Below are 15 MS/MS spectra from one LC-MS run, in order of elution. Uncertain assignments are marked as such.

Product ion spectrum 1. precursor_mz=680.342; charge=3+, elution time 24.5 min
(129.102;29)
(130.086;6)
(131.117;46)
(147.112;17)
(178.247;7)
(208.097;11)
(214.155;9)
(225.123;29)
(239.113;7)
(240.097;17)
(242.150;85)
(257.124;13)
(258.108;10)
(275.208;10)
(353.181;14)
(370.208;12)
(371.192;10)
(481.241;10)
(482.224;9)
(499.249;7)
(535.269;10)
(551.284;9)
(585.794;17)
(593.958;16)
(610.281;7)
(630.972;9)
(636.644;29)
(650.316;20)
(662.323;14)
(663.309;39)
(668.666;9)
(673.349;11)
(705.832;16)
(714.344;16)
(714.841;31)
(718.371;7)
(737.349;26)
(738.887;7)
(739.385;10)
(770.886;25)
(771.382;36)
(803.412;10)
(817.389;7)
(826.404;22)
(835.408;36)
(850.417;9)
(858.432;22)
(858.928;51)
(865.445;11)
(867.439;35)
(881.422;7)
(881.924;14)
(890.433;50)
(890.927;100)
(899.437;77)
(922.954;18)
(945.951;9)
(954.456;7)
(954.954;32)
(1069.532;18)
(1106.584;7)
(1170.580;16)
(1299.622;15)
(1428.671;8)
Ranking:
- LQQQ(deam)LQETGFKGEEM(ox)KK, probability 90%
Modifications: deamidation on Q4 and oxidation on M15
Theoretical neutral mass: 2038.0041 Da
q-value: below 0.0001
Assigned peaks: 147.11 [y1], 275.21 [y2], 551.28 [y4], 737.35 [y6], 865.45 [y7], 1069.53 [y9], 535.27 [y9++], 1170.58 [y10], 585.79 [y10++], 1299.62 [y11], 650.32 [y11++], 714.34 [y12++], 770.89 [y13++], 835.41 [y14++], 899.44 [y15++], 242.15 [b2], 370.21 [b3], 499.25 [b4], 129.10 [y1-H2O], 130.09 [y1-NH3], 662.32 [y5-H2O], 673.35 [y6-CH4SO], 1106.58 [y10-CH4SO], 705.83 [y12-NH3++], 738.89 [y13-CH4SO++], 803.41 [y14-CH4SO++], 826.40 [y14-H2O++], 867.44 [y15-CH4SO++], 890.43 [y15-H2O++], 890.93 [y15-NH3++], 954.46 [y16-H2O++], 954.95 [y16-NH3++], 225.12 [b2-NH3], 353.18 [b3-NH3], 481.24 [b4-H2O], 482.22 [b4-NH3], 214.16 [a2], 257.12 [internal QQ], 258.11 [internal QQ(deam)], 371.19 [internal QQ(deam)L], 739.39 [y13-CH4SO++ isotope], 771.38 [y13++ isotope]

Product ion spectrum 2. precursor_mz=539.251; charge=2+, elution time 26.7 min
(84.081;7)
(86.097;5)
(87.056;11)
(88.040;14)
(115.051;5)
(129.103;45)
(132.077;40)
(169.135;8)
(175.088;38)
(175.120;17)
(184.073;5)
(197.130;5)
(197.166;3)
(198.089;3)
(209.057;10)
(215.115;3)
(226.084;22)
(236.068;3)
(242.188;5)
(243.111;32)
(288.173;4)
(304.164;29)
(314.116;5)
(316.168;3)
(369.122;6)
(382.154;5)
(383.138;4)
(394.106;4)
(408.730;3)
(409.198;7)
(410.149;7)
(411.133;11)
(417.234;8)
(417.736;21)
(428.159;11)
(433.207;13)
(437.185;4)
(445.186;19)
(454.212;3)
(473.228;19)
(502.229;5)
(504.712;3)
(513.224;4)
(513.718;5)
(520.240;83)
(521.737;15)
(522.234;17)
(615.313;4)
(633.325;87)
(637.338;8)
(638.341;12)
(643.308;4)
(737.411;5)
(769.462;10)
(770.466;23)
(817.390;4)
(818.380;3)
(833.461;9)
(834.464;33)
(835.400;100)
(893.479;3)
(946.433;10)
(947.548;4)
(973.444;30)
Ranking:
- NQW(ox)LSEER, probability 90%
Modifications: oxidation on W3
Theoretical neutral mass: 1076.4887 Da
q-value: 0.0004
Assigned peaks: 175.12 [y1], 304.16 [y2], 433.21 [y3], 520.24 [y4], 633.33 [y5], 835.40 [y6], 243.11 [b2], 445.19 [b3], 502.23 [y4-H2O], 615.31 [y5-H2O], 817.39 [y6-H2O], 818.38 [y6-NH3], 409.20 [y6-H2O++], 946.43 [y7-NH3], 473.23 [y7-H2O++], 226.08 [b2-NH3], 428.16 [b3-NH3], 87.06 [a1], 215.12 [a2], 288.17 [internal W(ox)L-CO], 316.17 [internal W(ox)L], 86.10 [immonium L/I]

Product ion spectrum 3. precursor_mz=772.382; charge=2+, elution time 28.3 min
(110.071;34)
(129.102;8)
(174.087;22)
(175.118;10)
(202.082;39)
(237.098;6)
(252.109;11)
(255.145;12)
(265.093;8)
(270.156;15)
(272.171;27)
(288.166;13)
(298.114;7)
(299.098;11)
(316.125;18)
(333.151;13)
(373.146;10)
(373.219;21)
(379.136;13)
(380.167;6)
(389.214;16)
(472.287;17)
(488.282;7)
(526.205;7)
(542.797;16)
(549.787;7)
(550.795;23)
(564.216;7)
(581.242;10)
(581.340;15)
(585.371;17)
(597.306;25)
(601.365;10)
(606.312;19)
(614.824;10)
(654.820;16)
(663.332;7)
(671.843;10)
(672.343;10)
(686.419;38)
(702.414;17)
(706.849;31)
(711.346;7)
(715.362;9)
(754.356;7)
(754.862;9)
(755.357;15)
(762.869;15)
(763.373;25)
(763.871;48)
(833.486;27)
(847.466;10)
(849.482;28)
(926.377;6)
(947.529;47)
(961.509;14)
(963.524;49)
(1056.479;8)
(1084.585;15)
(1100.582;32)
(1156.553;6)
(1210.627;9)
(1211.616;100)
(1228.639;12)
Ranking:
- NSNGAHNFTIVTP(ox)R, probability 60%
Assigned peaks: 175.12 [y1], 288.17 [y2], 389.21 [y3], 488.28 [y4], 601.37 [y5], 702.41 [y6], 849.48 [y7], 963.52 [y8], 1100.58 [y9], 550.80 [y9++], 1228.64 [y11], 614.82 [y11++], 671.84 [y12++], 715.36 [y13++], 202.08 [b2], 316.13 [b3], 373.15 [b4], 581.24 [b6], 1056.48 [b10], 270.16 [y2-H2O], 1210.63 [y11-H2O], 1211.62 [y11-NH3], 606.31 [y11-NH3++], 663.33 [y12-NH3++], 706.85 [y13-NH3++], 298.11 [b3-H2O], 299.10 [b3-NH3], 564.22 [b6-NH3], 926.38 [b9-NH3], 174.09 [a2], 763.37 [precursor-H2O++], 763.87 [precursor-NH3++], 252.11 [internal HN], 380.17 [internal NGAH], 110.07 [immonium H], 672.34 [y12++ isotope]

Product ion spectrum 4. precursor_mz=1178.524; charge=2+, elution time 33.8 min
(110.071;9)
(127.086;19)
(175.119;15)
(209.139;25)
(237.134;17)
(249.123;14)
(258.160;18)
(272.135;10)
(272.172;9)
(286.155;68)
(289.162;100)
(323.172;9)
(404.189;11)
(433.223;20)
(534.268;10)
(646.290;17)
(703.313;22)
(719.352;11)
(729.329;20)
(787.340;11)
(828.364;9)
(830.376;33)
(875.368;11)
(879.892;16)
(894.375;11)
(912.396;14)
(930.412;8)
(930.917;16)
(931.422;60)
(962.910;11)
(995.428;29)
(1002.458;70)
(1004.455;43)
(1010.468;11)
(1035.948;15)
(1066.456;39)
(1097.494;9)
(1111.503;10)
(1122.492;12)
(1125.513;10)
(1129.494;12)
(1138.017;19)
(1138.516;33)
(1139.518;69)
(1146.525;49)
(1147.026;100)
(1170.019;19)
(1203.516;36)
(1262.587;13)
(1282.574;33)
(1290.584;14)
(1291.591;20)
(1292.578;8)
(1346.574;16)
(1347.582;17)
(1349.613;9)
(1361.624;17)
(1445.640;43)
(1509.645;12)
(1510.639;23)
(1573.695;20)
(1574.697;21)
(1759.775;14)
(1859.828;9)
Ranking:
- VWFTGQQYE(me)HATTM(ox)NQDNR, probability 90%
Modifications: methylation on E9 and oxidation on M14
Theoretical neutral mass: 2355.0338 Da
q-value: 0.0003
Assigned peaks: 175.12 [y1], 289.16 [y2], 404.19 [y3], 646.29 [y5], 894.38 [y7], 995.43 [y8], 1066.46 [y9], 1203.52 [y10], 1346.57 [y11], 1509.65 [y12], 1035.95 [y17++], 286.16 [b2], 433.22 [b3], 534.27 [b4], 719.35 [b6], 1010.47 [b8], 1290.58 [b10], 1361.62 [b11], 272.14 [y2-NH3], 729.33 [y6-CH4SO], 931.42 [y8-CH4SO], 1002.46 [y9-CH4SO], 1139.52 [y10-CH4SO], 1282.57 [y11-CH4SO], 1573.70 [y13-CH4SO], 1859.83 [y16-CH4SO], 830.38 [b7-NH3], 1445.64 [b12-NH3], 258.16 [a2], 1262.59 [a10], 1146.53 [precursor-CH4SO++], 1170.02 [precursor-NH3++], 110.07 [immonium H], 1147.03 [precursor-CH4SO++ isotope], 1291.59 [b10 isotope], 1347.58 [y11 isotope], 1574.70 [y13-CH4SO isotope]

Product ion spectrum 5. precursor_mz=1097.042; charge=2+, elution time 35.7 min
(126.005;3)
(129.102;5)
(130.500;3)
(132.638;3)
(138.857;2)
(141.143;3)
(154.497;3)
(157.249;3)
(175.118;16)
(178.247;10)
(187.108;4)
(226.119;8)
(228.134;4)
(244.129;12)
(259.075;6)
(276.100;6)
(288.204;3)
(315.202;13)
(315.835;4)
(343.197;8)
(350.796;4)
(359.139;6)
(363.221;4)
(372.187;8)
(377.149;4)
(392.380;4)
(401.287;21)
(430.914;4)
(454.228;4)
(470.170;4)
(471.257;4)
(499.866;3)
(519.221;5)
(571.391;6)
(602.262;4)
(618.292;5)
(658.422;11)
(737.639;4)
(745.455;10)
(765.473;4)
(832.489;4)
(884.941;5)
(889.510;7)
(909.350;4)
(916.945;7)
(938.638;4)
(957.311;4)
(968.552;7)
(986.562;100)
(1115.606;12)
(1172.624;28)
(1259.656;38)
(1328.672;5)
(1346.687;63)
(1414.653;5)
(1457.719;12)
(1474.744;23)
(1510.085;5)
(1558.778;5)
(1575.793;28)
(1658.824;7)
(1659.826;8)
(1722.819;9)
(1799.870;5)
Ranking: unassigned

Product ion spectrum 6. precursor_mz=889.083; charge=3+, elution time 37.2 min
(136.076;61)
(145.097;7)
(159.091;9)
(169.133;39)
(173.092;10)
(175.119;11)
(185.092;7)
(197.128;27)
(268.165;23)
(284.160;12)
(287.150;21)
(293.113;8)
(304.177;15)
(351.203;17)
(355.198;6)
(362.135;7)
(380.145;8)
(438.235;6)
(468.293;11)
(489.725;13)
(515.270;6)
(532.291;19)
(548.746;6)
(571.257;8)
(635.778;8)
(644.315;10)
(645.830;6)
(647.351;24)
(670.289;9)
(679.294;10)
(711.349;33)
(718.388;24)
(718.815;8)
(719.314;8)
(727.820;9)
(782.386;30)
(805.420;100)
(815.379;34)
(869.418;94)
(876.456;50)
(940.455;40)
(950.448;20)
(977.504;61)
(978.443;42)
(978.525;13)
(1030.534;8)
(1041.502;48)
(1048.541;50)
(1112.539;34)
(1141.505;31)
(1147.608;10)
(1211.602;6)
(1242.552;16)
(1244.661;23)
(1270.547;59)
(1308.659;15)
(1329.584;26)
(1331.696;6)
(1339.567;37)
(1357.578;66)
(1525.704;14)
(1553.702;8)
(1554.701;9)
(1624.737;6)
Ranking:
- FRPNEGNYYESPVATASAYPLM(diox)R, probability 85%
Modifications: dioxidation on M22
Theoretical neutral mass: 2664.2279 Da
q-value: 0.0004
Source protein: RagB/SusD family nutrient uptake outer membrane protein (CUB97_06185, A0A2M8M9H4)
Assigned peaks: 175.12 [y1], 711.35 [y5], 782.39 [y6], 869.42 [y7], 940.46 [y8], 1041.50 [y9], 1112.54 [y10], 1211.60 [y11], 1308.66 [y12], 304.18 [b2], 515.27 [b4], 644.32 [b5], 815.38 [b7], 978.44 [b8], 489.73 [b8++], 1141.51 [b9], 571.26 [b9++], 1270.55 [b10], 635.78 [b10++], 1357.58 [b11], 679.29 [b11++], 727.82 [b12++], 1553.70 [b13], 1624.74 [b14], 645.83 [y12-H2O++], 287.15 [b2-NH3], 1339.57 [b11-H2O], 670.29 [b11-H2O++], 718.82 [b12-H2O++], 719.31 [b12-NH3++], 950.45 [a8], 1242.55 [a10], 1329.58 [a11], 1525.70 [a13], 145.10 [internal AT-CO], 169.13 [internal PV-CO], 173.09 [internal AT], 185.09 [internal SP], 197.13 [internal PV], 268.17 [internal PVA], 284.16 [internal SPV], 293.11 [internal YE], 355.20 [internal SPVA], 362.14 [internal YES-H2O], 380.15 [internal YES], 136.08 [immonium Y], 1554.70 [b13 isotope]

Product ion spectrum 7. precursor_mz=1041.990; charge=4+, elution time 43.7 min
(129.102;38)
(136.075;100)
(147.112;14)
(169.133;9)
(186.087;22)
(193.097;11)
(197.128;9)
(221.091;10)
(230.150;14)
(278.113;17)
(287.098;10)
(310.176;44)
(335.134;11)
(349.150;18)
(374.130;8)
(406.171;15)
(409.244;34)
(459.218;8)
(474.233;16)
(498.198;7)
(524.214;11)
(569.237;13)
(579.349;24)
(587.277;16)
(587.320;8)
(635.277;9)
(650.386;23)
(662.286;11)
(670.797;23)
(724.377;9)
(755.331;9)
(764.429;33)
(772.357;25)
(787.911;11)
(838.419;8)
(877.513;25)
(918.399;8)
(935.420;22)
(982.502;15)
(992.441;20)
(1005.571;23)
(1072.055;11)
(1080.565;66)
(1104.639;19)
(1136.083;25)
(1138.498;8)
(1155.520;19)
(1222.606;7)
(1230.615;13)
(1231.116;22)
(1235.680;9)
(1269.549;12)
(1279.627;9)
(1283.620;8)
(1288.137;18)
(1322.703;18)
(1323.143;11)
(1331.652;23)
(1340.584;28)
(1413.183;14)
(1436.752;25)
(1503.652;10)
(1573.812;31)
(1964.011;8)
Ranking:
- TKNDGAGQYGYNAYSN(deam)GDQPVYNIHNSMVQLNAGIVYK, probability 95%
Modifications: deamidation on N16
Theoretical neutral mass: 4163.9283 Da
Assigned peaks: 147.11 [y1], 310.18 [y2], 409.24 [y3], 579.35 [y5], 650.39 [y6], 764.43 [y7], 877.51 [y8], 1005.57 [y9], 1104.64 [y10], 1235.68 [y11], 1322.70 [y12], 1436.75 [y13], 1573.81 [y14], 1964.01 [y17], 982.50 [y17++], 1080.57 [y19++], 1230.62 [y22++], 1288.14 [y23++], 1331.65 [y24++], 1413.18 [y25++], 230.15 [b2], 459.22 [b4], 587.28 [b6], 772.36 [b8], 935.42 [b9], 992.44 [b10], 1269.55 [b12], 635.28 [b12++], 1340.58 [b13], 670.80 [b13++], 1503.65 [b14], 129.10 [y1-H2O], 1072.06 [y19-NH3++], 1136.08 [y20-NH3++], 1279.63 [y23-NH3++], 1323.14 [y24-NH3++], 755.33 [b8-NH3], 918.40 [b9-NH3], 662.29 [b13-NH3++], 169.13 [internal PV-CO], 186.09 [internal GQ], 193.10 [internal YG-CO], 197.13 [internal PV], 221.09 [internal YG], 278.11 [internal YN], 287.10 [internal NDG], 335.13 [internal GYN], 349.15 [internal GQY], 406.17 [internal GQYG], 474.23 [internal PVYN], 498.20 [internal YGYN], 587.32 [internal PVYNI], 724.38 [internal PVYNIH], 136.08 [immonium Y], 1231.12 [y22++ isotope]

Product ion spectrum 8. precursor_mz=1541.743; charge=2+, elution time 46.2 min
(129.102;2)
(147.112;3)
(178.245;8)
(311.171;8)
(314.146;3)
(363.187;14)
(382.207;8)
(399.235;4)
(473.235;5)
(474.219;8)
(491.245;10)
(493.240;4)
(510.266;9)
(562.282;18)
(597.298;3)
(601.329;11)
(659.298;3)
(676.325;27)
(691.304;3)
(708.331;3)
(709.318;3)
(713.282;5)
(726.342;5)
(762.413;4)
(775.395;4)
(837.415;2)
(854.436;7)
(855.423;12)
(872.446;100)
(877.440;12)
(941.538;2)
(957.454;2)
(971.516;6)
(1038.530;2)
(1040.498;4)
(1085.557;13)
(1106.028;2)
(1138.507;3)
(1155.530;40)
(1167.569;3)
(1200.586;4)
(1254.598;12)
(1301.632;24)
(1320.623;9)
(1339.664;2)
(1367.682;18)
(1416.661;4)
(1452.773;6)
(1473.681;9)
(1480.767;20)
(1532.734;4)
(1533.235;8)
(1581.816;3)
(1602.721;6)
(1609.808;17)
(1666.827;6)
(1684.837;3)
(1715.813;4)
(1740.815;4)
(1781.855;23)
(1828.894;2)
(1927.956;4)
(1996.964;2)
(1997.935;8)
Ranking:
- IITDYRDYDVLIEGN(deam)TDNVPVNAQSEK, probability 99%
Modifications: deamidation on N15
Theoretical neutral mass: 3081.4779 Da
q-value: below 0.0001
Assigned peaks: 147.11 [y1], 363.19 [y3], 491.25 [y4], 562.28 [y5], 676.33 [y6], 775.40 [y7], 872.45 [y8], 971.52 [y9], 1085.56 [y10], 1200.59 [y11], 1301.63 [y12], 1416.66 [y13], 1473.68 [y14], 1602.72 [y15], 1715.81 [y16], 1828.89 [y17], 1927.96 [y18], 1320.62 [y23++], 762.41 [b6], 877.44 [b7], 1040.50 [b8], 1155.53 [b9], 1254.60 [b10], 1367.68 [b11], 1480.77 [b12], 1609.81 [b13], 1666.83 [b14], 1781.86 [b15], 1997.94 [b17], 1106.03 [b19++], 129.10 [y1-H2O], 473.24 [y4-H2O], 474.22 [y4-NH3], 659.30 [y6-NH3], 854.44 [y8-H2O], 855.42 [y8-NH3], 1138.51 [b9-NH3], 1452.77 [a12], 1581.82 [a13], 1532.73 [precursor-H2O++], 1533.24 [precursor-NH3++], 311.17 [internal NVP], 314.15 [internal NAQ], 382.21 [internal PVNA], 510.27 [internal PVNAQ], 597.30 [internal PVNAQS]

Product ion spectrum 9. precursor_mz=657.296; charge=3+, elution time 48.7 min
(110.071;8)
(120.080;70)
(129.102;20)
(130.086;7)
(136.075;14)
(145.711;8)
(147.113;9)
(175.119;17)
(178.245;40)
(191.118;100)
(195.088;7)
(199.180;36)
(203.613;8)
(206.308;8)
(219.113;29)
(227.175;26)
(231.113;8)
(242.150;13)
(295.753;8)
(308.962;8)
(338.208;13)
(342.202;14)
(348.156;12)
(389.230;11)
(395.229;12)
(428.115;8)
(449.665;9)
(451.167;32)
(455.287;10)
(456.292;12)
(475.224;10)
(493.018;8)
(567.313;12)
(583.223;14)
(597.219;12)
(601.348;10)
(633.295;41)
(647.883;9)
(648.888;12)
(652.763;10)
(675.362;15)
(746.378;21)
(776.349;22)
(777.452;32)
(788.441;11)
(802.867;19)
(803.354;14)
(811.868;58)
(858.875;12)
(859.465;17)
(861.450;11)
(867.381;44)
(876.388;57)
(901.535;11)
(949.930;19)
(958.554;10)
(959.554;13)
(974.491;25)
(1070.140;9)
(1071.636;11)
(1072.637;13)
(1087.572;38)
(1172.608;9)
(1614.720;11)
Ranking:
- AFEASELDYEPLYGSLK with a calcium ion in place of two protons (+37.947 Da) (unlocalised), probability 40%
Assigned peaks: 147.11 [y1], 567.31 [y5], 777.45 [y7], 389.23 [y7++], 776.35 [y13++], 811.87 [y14++], 876.39 [y15++], 949.93 [y16++], 219.11 [b2], 348.16 [b3], 129.10 [y1-H2O], 130.09 [y1-NH3], 802.87 [y14-H2O++], 803.35 [y14-NH3++], 867.38 [y15-H2O++], 191.12 [a2], 120.08 [immonium F], 136.08 [immonium Y]

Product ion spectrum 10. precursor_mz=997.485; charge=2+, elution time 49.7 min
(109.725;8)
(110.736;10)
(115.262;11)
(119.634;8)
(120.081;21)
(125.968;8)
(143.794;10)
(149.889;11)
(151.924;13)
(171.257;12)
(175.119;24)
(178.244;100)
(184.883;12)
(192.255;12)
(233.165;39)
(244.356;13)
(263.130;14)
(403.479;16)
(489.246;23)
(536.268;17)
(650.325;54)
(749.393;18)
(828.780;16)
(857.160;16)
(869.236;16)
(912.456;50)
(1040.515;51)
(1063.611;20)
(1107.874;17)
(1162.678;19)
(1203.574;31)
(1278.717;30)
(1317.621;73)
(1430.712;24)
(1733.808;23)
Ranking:
- IFSSEINYQYVGSW(diox)LR, probability 85%
Modifications: dioxidation on W14
Theoretical neutral mass: 1992.9581 Da
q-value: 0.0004
Assigned peaks: 175.12 [y1], 650.33 [y5], 749.39 [y6], 912.46 [y7], 1040.52 [y8], 1203.57 [y9], 1317.62 [y10], 1430.71 [y11], 1733.81 [y14], 489.25 [y3-NH3], 233.17 [a2], 120.08 [immonium F]

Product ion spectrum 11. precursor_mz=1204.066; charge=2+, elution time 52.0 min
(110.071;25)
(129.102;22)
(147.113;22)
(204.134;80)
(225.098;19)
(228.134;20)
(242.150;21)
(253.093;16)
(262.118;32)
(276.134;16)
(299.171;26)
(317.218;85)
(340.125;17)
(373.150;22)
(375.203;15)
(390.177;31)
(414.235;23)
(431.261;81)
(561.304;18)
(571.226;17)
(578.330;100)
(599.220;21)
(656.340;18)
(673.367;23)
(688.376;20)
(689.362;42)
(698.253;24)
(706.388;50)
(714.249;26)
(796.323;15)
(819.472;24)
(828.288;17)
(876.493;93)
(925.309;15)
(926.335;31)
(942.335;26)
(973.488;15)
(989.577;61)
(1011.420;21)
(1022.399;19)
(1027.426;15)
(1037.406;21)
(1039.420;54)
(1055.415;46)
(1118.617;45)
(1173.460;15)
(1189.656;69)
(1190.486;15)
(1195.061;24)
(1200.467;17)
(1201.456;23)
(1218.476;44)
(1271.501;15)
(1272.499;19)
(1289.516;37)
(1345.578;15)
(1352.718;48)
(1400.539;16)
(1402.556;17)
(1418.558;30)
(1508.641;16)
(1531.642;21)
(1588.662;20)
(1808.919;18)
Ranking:
- GW(ox)DSHDNNLYAELGLQFNLGK, probability 70%
Assigned peaks: 147.11 [y1], 204.13 [y2], 317.22 [y3], 431.26 [y4], 578.33 [y5], 706.39 [y6], 819.47 [y7], 876.49 [y8], 989.58 [y9], 1118.62 [y10], 1189.66 [y11], 1352.72 [y12], 1808.92 [y16], 973.49 [y17++], 599.22 [b5], 714.25 [b6], 828.29 [b7], 942.34 [b8], 1055.42 [b9], 1218.48 [b10], 1289.52 [b11], 1418.56 [b12], 1531.64 [b13], 1588.66 [b14], 129.10 [y1-H2O], 414.24 [y4-NH3], 561.30 [y5-NH3], 689.36 [y6-NH3], 925.31 [b8-NH3], 1037.41 [b9-H2O], 1200.47 [b10-H2O], 1201.46 [b10-NH3], 1271.50 [b11-H2O], 1272.50 [b11-NH3], 1400.54 [b12-H2O], 571.23 [a5], 1027.43 [a9], 1190.49 [a10], 1195.06 [precursor-H2O++], 225.10 [internal SH], 228.13 [internal NL], 242.15 [internal LQ], 253.09 [internal HD], 262.12 [internal FN], 276.13 [internal QF], 299.17 [internal GLQ], 340.13 [internal DSH], 375.20 [internal FNL], 390.18 [internal QFN], 110.07 [immonium H]

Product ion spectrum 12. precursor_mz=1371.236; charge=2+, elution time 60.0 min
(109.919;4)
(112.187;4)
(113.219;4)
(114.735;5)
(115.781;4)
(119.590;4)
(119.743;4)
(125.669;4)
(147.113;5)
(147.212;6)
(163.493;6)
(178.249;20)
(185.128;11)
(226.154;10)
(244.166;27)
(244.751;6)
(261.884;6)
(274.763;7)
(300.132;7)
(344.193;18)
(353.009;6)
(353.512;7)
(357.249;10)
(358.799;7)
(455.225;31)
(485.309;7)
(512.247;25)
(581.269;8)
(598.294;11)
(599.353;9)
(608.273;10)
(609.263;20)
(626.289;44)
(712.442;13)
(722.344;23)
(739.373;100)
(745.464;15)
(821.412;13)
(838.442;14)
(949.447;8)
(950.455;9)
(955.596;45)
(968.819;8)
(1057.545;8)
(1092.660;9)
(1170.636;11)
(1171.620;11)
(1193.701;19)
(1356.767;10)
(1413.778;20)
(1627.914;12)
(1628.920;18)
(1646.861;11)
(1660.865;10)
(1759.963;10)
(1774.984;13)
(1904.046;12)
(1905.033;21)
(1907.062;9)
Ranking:
- (+26)-VSNQGNLVEFTLGYTHPIFLQLPK, probability 90%
Modifications: an acetaldehyde adduct on the N-terminus
Theoretical neutral mass: 2740.4588 Da
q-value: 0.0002
Source protein: Large ribosomal subunit protein uL6 (rplF, A0A2A6EDS4)
Assigned peaks: 147.11 [y1], 244.17 [y2], 357.25 [y3], 485.31 [y4], 745.46 [y6], 955.60 [y8], 1092.66 [y9], 1193.70 [y10], 1356.77 [y11], 1413.78 [y12], 1627.91 [y14], 1774.98 [y15], 1904.05 [y16], 455.23 [b4], 512.25 [b5], 626.29 [b6], 739.37 [b7], 838.44 [b8], 226.15 [y2-H2O], 608.27 [b6-H2O], 609.26 [b6-NH3], 722.34 [b7-NH3], 821.41 [b8-NH3], 950.46 [b9-NH3], 185.13 [a2], 598.29 [a6], 300.13 [internal NQG], 599.35 [internal PIFLQ], 712.44 [internal PIFLQL], 1628.92 [y14 isotope], 1905.03 [y16 isotope]

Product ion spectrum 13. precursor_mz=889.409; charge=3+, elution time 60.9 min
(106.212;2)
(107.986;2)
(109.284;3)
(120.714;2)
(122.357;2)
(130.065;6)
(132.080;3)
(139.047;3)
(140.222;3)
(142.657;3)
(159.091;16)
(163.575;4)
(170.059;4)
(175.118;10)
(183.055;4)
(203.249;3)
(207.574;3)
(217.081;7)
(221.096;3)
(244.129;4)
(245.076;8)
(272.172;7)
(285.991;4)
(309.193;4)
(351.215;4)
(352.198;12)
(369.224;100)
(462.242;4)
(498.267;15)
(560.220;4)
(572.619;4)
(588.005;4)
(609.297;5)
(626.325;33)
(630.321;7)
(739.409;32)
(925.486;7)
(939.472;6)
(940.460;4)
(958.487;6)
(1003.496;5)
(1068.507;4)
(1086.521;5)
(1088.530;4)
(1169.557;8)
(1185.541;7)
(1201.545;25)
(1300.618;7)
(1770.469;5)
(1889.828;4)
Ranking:
- WTDKVMELM(ox)DTVDEW(diox)IQEPPR, probability 80%
- WTDKVM(ox)ELMDTVDEW(diox)IQEPPR, probability 5%
Source protein: Elongation factor Tu (tuf, A0A2A6EK37)
Assigned peaks, taking the likeliest candidate: 175.12 [y1], 272.17 [y2], 369.22 [y3], 498.27 [y4], 626.33 [y5], 739.41 [y6], 1086.52 [y8], 1201.55 [y9], 1300.62 [y10], 630.32 [b5], 1003.50 [b8], 351.22 [y3-H2O], 352.20 [y3-NH3], 609.30 [y5-NH3], 939.47 [y7-H2O], 940.46 [y7-NH3], 1068.51 [y8-H2O], 217.08 [internal TD], 244.13 [internal DK], 245.08 [internal DE], 159.09 [immonium W]

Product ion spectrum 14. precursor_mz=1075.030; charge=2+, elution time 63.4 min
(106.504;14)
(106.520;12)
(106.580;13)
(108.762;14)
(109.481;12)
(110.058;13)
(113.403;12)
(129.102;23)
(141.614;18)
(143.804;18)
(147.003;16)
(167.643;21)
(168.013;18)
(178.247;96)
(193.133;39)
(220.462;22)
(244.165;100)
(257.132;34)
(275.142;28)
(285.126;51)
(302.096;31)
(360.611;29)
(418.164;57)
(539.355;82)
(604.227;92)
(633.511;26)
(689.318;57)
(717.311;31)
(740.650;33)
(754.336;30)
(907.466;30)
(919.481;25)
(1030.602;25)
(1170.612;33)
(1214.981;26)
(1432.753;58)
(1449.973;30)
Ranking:
- (ac)-M(ox)LDEGIYVTGFYYPVVPK, probability 40%
Assigned peaks: 244.17 [y2], 539.36 [y5], 1170.61 [y10], 1432.75 [y12], 418.16 [b3], 604.23 [b5], 717.31 [b6], 129.10 [y1-H2O], 285.13 [b2-H2O], 275.14 [a2], 689.32 [a6], 302.10 [internal DEG]

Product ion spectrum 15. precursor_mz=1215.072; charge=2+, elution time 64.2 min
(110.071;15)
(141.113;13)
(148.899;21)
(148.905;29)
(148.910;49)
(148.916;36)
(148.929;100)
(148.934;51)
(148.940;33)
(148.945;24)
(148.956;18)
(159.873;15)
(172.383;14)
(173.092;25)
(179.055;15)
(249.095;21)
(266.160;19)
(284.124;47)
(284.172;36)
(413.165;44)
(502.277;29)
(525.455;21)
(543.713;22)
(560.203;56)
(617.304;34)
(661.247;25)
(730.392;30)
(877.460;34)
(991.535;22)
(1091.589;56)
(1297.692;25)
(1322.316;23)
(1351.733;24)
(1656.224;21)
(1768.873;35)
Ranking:
- (+26)-EQEM(ox)TSQSDFITLFIDAFHK, probability 90%
Modifications: an acetaldehyde adduct on the N-terminus and oxidation on M4
Theoretical neutral mass: 2428.1257 Da
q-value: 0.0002
Assigned peaks: 284.17 [y2], 502.28 [y4], 617.30 [y5], 730.39 [y6], 877.46 [y7], 1091.59 [y9], 1351.73 [y11], 1768.87 [y15], 284.12 [b2], 413.17 [b3], 560.20 [b4], 661.25 [b5], 266.16 [y2-H2O], 110.07 [immonium H]

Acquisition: The sample analysed here came from Prevotella intermedia ATCC 25611 = DSM 20706. Proteins were cut into peptides with trypsin. The experiment used Orbitrap Fusion Lumos as its mass spectrometer.